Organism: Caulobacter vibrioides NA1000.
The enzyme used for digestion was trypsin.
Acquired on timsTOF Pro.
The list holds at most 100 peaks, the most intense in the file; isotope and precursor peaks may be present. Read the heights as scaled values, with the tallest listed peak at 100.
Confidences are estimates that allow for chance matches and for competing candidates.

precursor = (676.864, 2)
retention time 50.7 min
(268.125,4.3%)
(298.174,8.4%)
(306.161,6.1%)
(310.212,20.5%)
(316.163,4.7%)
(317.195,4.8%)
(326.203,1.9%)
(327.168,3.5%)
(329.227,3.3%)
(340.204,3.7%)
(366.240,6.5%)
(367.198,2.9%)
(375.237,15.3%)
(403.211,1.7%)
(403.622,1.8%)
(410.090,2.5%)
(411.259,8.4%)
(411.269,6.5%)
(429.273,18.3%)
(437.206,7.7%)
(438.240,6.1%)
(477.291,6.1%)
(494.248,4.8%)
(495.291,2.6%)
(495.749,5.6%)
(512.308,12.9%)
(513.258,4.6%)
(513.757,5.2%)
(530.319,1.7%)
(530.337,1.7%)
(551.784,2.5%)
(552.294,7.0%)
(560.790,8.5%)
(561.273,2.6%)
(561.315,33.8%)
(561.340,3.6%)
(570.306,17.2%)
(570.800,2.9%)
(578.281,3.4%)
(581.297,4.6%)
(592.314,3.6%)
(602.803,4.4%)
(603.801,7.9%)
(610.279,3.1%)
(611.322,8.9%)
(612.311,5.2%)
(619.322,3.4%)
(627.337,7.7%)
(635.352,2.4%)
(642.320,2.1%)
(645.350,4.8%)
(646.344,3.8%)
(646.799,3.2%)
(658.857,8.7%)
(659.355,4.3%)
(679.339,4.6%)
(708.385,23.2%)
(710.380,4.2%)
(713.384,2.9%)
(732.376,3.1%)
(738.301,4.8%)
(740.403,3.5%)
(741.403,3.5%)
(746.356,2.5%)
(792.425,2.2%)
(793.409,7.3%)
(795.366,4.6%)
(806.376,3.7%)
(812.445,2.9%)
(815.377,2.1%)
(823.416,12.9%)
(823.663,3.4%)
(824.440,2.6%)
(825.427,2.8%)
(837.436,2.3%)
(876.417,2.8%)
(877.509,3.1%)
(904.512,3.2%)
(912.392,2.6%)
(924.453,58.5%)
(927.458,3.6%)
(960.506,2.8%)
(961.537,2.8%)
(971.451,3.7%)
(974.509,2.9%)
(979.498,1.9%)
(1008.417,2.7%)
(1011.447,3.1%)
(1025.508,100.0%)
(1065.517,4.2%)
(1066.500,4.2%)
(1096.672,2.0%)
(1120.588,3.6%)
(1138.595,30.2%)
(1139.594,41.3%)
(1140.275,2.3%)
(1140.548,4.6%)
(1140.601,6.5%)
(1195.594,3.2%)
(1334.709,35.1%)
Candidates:
#1 LTLTTDFWSIR, probability 99%
Chemical formula: C63H97N15O18 | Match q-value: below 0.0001 | Protein's organism: Caulobacter vibrioides | Order not shown by the fragments: L1-T2, I10-R11
Labelled peaks:
310.212,b3-H2O
375.237,y3
403.211,y6-H2O 2+
411.259,b4-H2O
429.273,b4
512.308,b5-H2O
513.258,y8 2+
513.757,y8 2+ isotope
530.319,b5
560.790,y9-H2O 2+
561.315,y4
611.322,y10-H2O 2+
627.337,b6-H2O
645.350,b6
708.385,y5
792.425,b7
806.376,y6-NH3
823.416,y6
924.453,y7
1025.508,y8
1065.517,b9
1120.588,y9-H2O
1138.595,y9
1139.594,y9 isotope
1140.601,y9 2nd isotope